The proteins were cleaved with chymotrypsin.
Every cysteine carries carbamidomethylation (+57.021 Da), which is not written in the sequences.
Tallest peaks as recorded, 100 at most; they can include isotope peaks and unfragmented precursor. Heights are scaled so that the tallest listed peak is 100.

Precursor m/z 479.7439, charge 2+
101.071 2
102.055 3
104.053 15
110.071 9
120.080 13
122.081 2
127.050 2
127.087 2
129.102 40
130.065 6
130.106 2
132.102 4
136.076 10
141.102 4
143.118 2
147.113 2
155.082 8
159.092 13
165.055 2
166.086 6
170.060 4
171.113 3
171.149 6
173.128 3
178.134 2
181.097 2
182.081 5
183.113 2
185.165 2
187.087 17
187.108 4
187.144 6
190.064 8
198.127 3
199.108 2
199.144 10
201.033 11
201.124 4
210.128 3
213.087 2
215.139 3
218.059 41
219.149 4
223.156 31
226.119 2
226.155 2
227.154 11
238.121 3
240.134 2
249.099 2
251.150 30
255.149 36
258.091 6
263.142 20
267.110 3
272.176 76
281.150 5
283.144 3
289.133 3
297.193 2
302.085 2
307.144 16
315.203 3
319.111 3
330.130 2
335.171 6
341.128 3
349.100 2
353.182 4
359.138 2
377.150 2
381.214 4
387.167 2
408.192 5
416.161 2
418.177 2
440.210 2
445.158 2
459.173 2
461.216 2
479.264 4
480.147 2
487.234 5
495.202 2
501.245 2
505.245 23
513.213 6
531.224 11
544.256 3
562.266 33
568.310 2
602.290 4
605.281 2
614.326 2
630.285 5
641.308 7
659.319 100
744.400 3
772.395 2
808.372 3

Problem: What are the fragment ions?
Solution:
- y1-18, 129.10
- y1-18 iso1, 130.11
- y1, 147.11
- immonium W, 159.09
- a2, 272.18
- y2-18, 289.13
- y2, 307.14
- internal-PTC-18, 341.13
- internal-PGPT, 353.18
- internal-PTC, 359.14
- y3, 408.19
- internal-GPTC, 416.16
- y4-18, 487.23
- y4, 505.25
- internal-PGPTC, 513.21
- y5-18, 544.26
- y5, 562.27
- y6-18, 641.31
- y6, 659.32

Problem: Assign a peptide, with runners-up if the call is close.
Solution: {"WIPGPTCK": "firm"}

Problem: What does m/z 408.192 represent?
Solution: The annotation at m/z 408.192 is y3, which stands for the last 3 residues (TCK), charge 1+.

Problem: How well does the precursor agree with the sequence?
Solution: Taking 479.7444 as the calculated m/z, the error equals -1.0 ppm.